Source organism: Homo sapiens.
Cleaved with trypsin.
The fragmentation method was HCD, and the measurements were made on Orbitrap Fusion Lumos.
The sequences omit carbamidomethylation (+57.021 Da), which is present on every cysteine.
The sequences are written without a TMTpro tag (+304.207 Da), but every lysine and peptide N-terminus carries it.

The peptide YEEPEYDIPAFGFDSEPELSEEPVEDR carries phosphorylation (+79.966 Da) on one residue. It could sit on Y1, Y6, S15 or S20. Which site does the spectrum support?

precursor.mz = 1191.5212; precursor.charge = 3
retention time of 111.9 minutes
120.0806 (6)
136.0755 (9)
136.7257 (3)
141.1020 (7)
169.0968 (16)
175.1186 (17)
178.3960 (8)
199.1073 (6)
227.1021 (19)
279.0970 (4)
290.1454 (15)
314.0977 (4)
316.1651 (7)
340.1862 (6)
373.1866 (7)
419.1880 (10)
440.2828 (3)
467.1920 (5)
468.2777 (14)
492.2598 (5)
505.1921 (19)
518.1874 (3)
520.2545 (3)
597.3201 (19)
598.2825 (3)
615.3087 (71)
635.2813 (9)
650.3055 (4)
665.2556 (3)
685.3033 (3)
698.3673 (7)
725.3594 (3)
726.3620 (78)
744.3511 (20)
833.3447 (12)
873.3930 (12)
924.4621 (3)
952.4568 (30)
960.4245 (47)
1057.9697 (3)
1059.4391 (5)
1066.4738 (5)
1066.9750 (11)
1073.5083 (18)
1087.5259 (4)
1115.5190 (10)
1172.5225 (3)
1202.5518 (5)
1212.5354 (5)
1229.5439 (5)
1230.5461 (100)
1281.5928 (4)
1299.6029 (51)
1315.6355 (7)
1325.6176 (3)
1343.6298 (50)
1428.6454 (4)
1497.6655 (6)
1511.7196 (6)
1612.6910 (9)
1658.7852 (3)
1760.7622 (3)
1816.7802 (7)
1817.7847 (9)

Evidence: y8 at 960.4245, y9 at 1073.5083 and y11 at 1299.6029. Fits S15. Does not fit S20. ion(s): b6 at 1115.5190, b7 at 1230.5461 and b8 at 1343.6298 | fits: S15 | does not fit: Y6. Compatible with b3 at 726.3620, b7 at 1230.5461 and b8 at 1343.6298: S15. Not compatible: Y1. The site is S15: YEEPEYDIPAFGFDS[Phospho]EPELSEEPVEDR.

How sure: confident
Peak labels: 175.1186 is y1 | 290.1454 is y2 | 419.1880 is y3 | 615.3087 is y5 | 744.3511 is y6 | 873.3930 is y7 | 960.4245 is y8 | 1073.5083 is y9 | 1202.5518 is y10 | 1299.6029 is y11 | 650.3055 is y11++ | 1428.6454 is y12 | 468.2777 is b1 | 597.3201 is b2 | 726.3620 is b3 | 952.4568 is b5 | 1115.5190 is b6 | 1230.5461 is b7 | 1343.6298 is b8 | 1511.7196 is b10 | 1658.7852 is b11 | 598.2825 is y5-NH3 | 1281.5928 is y11-H2O | 1497.6655 is y13-H3PO4 | 1612.6910 is y14-H3PO4 | 1816.7802 is y16-H3PO4 | 1066.4738 is y19-H3PO4++ | 1212.5354 is b7-H2O | 1325.6176 is b8-H2O | 440.2828 is a1 | 698.3673 is a3 | 924.4621 is a5 | 1087.5259 is a6 | 1315.6355 is a8 | 141.1020 is int(PA-CO) | 169.0968 is int(PA) | 199.1073 is int(EP-CO) | 227.1021 is int(EP) | 279.0970 is int(YD) | 316.1651 is int(PAF) | 340.1862 is int(PEL) | 373.1866 is int(PAFG) | 467.1920 is int(FGFD) | 505.1921 is int(PEYD) | 520.2545 is int(PAFGF) | 635.2813 is int(PAFGFD) | 685.3033 is int(PELSEE) | 120.0806 is Imm-F | 136.0755 is Imm-Y | 1066.9750 is y19-H3PO4++ iso1 | 1817.7847 is y16-H3PO4 iso1